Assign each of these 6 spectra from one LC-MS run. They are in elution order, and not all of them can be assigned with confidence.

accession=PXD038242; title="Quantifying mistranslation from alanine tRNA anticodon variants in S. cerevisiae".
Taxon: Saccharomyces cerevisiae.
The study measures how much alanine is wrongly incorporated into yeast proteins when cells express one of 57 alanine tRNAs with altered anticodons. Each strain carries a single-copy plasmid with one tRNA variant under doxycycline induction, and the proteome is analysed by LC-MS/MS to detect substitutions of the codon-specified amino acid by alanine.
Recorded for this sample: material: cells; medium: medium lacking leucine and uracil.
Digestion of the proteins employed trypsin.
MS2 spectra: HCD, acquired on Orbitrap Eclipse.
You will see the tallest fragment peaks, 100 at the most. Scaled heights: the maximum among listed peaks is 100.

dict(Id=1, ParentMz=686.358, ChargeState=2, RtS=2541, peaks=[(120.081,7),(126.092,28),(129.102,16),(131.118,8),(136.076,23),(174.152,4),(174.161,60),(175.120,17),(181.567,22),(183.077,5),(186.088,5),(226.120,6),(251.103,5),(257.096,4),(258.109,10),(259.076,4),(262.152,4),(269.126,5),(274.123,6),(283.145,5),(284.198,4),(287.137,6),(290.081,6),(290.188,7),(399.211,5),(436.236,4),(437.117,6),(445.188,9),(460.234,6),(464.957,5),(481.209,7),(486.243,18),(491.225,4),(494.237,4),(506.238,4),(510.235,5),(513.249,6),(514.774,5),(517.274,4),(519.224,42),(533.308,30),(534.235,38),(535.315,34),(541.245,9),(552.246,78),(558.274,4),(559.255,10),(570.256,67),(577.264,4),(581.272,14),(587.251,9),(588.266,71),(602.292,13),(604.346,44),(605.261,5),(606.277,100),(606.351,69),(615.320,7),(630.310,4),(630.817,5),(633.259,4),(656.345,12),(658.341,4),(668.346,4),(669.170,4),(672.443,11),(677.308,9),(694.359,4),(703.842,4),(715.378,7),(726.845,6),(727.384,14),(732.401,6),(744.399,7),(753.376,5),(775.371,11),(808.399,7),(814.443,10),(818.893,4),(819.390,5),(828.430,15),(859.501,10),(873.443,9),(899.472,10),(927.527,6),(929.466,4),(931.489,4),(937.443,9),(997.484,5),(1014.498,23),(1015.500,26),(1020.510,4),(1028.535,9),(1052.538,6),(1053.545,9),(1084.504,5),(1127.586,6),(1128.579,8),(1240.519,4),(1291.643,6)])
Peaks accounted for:
* 175.120 = y1+ +R
* 602.292 = y5+
* 715.378 = y6+ +I
* 814.443 = y7+ +V
* 927.527 = y8+ +L
* 606.351 = y10++ +NK[+42.0106]
* 445.188 = b3+ +C[+57.0215]NK[+42.0106]
* 558.274 = b4+ +L
* 399.211 = y7-NH3++
* 541.245 = b4-NH3+
* 126.092 = immonium K(ac)-NH3
Peptide: C[+57.0215]NK[+42.0106]LVIPDSQR [0.35]

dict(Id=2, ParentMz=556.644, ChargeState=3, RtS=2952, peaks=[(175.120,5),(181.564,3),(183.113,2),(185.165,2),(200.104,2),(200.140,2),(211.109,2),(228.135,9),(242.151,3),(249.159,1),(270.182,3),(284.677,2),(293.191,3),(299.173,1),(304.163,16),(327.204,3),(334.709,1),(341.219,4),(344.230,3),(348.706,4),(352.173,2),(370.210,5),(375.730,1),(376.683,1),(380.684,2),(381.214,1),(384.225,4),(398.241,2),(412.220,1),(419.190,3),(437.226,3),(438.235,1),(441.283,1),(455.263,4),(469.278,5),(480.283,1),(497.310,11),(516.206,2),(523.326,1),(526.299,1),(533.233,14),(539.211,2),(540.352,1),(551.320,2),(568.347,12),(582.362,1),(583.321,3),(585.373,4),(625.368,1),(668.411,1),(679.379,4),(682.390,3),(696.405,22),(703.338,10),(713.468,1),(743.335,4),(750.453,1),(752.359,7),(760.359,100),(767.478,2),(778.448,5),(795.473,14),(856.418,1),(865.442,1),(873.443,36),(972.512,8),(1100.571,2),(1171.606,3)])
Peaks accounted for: nothing assigned
Peptide: no peptide assigned

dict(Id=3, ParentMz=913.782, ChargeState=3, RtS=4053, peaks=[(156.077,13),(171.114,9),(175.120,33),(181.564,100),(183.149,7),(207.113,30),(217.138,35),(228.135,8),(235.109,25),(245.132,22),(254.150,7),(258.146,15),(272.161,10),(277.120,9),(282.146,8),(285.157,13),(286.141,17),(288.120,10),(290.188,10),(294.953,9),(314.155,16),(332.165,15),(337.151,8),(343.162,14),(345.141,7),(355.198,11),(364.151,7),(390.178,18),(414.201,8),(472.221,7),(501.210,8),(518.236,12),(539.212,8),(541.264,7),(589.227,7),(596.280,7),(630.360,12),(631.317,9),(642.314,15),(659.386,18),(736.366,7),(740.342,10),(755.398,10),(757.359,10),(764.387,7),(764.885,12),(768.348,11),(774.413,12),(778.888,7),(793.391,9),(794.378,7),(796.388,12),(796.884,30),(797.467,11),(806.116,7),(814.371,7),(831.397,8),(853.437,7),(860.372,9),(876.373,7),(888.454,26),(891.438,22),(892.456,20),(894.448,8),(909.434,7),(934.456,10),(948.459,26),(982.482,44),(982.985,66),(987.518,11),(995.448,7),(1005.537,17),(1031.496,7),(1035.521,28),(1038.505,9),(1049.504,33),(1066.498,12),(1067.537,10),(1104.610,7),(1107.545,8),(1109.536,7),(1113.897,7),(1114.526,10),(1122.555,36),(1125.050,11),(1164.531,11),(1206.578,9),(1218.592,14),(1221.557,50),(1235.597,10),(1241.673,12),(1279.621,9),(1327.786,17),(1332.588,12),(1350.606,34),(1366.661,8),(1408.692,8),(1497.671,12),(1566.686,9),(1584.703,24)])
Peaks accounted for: nothing assigned
Peptide: no reliable match

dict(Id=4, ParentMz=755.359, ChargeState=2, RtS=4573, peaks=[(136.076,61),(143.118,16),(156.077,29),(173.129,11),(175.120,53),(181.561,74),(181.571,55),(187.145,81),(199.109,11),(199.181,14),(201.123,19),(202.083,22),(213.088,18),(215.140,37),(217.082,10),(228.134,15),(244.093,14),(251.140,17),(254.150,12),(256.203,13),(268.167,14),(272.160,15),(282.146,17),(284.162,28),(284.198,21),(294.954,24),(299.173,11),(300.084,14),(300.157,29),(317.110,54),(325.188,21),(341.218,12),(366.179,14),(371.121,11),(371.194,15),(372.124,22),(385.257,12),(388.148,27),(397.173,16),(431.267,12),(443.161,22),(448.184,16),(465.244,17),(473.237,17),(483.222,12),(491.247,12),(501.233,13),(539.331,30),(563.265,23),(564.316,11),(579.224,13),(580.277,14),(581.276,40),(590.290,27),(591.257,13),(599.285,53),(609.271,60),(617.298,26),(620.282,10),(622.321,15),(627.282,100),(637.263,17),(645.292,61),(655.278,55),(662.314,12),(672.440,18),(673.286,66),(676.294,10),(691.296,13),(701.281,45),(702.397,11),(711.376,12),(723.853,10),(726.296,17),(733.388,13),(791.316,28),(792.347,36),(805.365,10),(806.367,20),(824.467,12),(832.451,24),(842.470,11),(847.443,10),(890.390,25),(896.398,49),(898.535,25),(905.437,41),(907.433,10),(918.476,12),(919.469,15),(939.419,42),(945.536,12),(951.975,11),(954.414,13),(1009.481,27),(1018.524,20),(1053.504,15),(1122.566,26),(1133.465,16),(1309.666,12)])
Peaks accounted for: nothing assigned
Peptide: unassigned

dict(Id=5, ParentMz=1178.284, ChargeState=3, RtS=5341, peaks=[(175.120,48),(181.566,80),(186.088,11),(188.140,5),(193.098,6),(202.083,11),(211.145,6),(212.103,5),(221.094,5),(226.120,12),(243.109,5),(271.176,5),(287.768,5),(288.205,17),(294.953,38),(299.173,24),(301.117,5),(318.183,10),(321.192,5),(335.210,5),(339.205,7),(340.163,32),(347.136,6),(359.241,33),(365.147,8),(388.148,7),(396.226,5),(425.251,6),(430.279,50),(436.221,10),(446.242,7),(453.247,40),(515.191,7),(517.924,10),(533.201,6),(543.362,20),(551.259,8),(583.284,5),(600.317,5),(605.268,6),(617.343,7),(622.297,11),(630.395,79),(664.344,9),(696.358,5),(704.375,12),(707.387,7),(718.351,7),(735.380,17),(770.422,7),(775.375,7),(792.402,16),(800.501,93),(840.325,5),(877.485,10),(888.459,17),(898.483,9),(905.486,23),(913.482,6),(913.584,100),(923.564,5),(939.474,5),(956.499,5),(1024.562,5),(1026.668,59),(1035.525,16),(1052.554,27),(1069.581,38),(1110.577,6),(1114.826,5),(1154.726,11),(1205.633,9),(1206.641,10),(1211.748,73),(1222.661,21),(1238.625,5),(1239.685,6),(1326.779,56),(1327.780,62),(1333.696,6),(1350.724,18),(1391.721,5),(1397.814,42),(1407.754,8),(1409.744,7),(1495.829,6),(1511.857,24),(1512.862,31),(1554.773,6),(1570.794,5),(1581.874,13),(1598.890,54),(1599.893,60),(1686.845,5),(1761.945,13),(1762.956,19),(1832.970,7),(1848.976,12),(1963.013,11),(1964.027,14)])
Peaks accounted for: nothing assigned
Peptide: no peptide assigned

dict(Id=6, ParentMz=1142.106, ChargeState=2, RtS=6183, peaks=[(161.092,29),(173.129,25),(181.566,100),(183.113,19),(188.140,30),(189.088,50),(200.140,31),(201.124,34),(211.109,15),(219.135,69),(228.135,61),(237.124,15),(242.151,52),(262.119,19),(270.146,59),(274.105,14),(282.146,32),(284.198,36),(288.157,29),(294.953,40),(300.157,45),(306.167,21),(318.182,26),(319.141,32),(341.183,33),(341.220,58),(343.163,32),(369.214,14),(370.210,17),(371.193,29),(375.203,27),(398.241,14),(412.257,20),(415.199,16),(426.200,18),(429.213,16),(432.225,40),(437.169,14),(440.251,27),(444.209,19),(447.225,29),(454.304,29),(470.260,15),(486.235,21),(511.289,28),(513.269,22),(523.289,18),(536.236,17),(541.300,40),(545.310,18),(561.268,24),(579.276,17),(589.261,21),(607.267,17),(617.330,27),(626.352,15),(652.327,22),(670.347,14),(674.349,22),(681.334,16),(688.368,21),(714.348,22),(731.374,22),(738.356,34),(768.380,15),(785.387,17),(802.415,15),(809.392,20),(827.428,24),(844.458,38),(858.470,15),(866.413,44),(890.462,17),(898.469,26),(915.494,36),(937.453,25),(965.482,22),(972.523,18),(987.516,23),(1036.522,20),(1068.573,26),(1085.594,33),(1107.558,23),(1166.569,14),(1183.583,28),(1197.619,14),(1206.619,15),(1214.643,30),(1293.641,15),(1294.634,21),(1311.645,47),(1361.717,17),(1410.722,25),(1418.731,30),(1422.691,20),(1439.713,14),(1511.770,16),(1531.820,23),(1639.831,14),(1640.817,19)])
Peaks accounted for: nothing assigned
Peptide: no peptide assigned